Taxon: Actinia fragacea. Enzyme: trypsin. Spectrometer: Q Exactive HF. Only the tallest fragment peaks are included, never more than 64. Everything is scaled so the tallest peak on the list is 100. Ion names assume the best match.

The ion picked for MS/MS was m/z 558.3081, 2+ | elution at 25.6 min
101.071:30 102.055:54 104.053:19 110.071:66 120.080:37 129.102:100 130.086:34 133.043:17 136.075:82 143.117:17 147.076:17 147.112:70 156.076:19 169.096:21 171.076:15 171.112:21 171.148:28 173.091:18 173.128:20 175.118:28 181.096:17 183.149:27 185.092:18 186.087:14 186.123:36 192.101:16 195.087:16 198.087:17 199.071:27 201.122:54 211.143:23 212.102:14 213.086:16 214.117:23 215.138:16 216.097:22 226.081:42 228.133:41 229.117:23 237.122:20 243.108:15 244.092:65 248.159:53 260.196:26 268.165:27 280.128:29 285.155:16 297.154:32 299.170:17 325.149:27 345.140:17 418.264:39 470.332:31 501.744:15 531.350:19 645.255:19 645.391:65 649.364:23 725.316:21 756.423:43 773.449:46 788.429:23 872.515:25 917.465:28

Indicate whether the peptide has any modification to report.
No reportable modification.

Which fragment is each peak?
101.071 = Imm-Q | 102.055 = a1 | 129.102 = y1-H2O | 130.086 = y1-NH3 | 147.112 = y1 | 216.097 = a2 | 226.081 = b2-H2O | 244.092 = b2 | 248.159 = y2 | 285.155 = int(NLG) | 325.149 = b3-H2O | 418.264 = y4 | 531.350 = y5 | 645.391 = y6 | 756.423 = y7-NH3 | 773.449 = y7 | 872.515 = y8

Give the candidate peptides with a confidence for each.
ENVQNLGITK (confidence 0.99)

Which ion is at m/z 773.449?
Ion: y7. m/z: 773.449. Corresponds to the last 7 residues (QNLGITK), charge 1+.

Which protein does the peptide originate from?
Uncharacterized protein LOC116290565 (LOC116290565, A0A6P8HLJ6, Actinia tenebrosa), residues 144 to 153.

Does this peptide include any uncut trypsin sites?
It has none.

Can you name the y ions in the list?
y1, y2, y4, y5, y6, y7 and y8.